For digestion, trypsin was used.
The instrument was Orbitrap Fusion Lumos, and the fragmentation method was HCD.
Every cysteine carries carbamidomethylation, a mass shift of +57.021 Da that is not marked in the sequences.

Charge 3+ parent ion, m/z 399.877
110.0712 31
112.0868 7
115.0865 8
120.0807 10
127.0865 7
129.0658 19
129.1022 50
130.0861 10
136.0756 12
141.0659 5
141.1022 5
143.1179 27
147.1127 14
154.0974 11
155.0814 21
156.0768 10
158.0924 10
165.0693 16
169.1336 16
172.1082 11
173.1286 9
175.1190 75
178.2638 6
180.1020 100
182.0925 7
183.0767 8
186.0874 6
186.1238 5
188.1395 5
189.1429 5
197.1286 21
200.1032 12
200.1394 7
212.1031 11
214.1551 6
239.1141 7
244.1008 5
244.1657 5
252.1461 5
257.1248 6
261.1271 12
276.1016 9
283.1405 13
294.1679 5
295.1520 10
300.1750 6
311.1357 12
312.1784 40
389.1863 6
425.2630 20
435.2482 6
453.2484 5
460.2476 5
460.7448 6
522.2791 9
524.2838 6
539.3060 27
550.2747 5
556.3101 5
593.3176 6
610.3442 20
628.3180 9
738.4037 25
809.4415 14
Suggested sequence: LM[Oxidation]QAGAANLHR, very high
Mods: oxidation on M2
Formula: C49H84N18O15S
Theoretical neutral mass: 1196.6084 Da
Neutral mass: 1196.609 Da
Peaks accounted for:
175.1190,y1 +R
312.1784,y2 +H
425.2630,y3 +L
539.3060,y4 +N
610.3442,y5 +A
738.4037,y7 +GA
809.4415,y8 +A
261.1271,b2 +LM[Oxidation]
389.1863,b3 +Q
158.0924,y1-NH3
294.1679,y2-H2O
295.1520,y2-NH3
522.2791,y4-NH3
593.3176,y5-NH3
460.7448,y9-NH3^2
197.1286,b2-CH4SO
453.2484,b5-CH4SO
524.2838,b6-CH4SO
200.1032,internal AGA
257.1248,internal QAG
110.0712,H immonium
112.0868,R-NH3 immonium